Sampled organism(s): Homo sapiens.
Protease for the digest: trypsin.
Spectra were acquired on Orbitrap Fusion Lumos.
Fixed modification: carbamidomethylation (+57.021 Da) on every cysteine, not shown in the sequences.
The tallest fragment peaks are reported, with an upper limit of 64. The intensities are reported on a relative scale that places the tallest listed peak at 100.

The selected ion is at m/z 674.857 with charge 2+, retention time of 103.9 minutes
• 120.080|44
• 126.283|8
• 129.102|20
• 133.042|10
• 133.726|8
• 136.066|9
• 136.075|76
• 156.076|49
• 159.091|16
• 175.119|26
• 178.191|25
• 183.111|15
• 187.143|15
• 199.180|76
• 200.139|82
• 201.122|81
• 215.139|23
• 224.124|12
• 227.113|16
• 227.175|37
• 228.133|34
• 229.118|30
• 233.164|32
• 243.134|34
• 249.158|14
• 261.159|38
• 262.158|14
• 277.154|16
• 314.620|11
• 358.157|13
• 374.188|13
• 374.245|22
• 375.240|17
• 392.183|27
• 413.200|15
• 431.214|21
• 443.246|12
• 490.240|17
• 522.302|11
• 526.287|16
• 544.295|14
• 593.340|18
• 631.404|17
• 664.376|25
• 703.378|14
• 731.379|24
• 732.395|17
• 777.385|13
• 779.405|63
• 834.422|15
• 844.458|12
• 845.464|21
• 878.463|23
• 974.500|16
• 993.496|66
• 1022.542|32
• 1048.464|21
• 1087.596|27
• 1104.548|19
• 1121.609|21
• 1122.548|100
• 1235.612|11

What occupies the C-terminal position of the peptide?
Arginine [R].

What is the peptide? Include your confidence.
* LLEDVDAAFLSR 0.99

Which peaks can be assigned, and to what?
175.119 is y1, 375.240 is y3, 522.302 is y4, 593.340 is y5, 664.376 is y6, 779.405 is y7, 878.463 is y8, 993.496 is y9, 1122.548 is y10, 1235.612 is y11, 227.175 is b2, 1104.548 is y10-H2O, 199.180 is a2, 120.080 is immonium F

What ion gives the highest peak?
mz=1122.548; ion=y10; description=the last 10 residues (EDVDAAFLSR), charge 1+

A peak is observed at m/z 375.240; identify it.
The peak at m/z 375.240 is the ion y3, which here means the last 3 residues (LSR), charge 1+.